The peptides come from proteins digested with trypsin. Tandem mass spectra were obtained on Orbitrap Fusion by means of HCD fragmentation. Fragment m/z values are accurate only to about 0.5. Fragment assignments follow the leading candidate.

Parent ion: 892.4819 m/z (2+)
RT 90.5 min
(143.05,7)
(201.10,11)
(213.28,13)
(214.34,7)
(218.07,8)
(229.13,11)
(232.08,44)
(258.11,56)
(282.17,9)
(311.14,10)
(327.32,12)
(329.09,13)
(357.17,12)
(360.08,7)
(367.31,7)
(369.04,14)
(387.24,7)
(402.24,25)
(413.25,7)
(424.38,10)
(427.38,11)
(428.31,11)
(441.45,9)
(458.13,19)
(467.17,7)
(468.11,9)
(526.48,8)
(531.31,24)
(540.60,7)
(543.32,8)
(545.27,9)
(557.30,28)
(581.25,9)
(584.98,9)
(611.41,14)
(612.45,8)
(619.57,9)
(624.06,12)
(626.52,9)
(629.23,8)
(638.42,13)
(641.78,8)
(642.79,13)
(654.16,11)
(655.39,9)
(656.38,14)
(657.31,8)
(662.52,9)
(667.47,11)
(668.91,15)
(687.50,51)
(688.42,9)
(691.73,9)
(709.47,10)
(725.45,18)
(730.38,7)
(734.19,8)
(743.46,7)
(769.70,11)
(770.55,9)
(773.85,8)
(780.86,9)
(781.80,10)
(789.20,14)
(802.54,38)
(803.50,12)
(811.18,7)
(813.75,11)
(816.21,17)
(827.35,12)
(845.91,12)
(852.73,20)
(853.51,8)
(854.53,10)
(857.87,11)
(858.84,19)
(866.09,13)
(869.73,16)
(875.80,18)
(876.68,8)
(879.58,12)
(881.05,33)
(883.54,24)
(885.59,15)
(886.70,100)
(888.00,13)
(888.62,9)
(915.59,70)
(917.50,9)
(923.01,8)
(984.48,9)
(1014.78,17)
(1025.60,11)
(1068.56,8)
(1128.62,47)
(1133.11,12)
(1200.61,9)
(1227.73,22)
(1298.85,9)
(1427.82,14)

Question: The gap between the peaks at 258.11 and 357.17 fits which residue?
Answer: The gap amounts to 99.06; the matching residue is valine (V) at residue mass 99.07.

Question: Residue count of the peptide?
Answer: The peptide is 18 residues long.

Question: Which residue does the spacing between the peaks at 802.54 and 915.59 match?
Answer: A gap of 113.05 fits leucine or isoleucine (L/I), residue mass 113.08.

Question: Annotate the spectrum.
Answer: y2 232.08, y4 402.24, y5 531.31, y7 687.50, y8 802.54, y9 915.59, y10 1014.78, y11 1128.62, y12 1227.73, y13 1298.85, y14 1427.82, b3 258.11, b4 357.17, b6 557.30, b7 656.38, b9 869.73, y3-H2O 327.32, b7-H2O 638.42, precursor-H2O^2 883.54, b7 iso1 657.31, y7 iso1 688.42, y8 iso1 803.50

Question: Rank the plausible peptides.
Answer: SGLVEAVNVLDGVEGIGR (99%)

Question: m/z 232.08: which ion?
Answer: Identity of m/z 232.08: y2 - the last 2 residues (GR), charge 1+.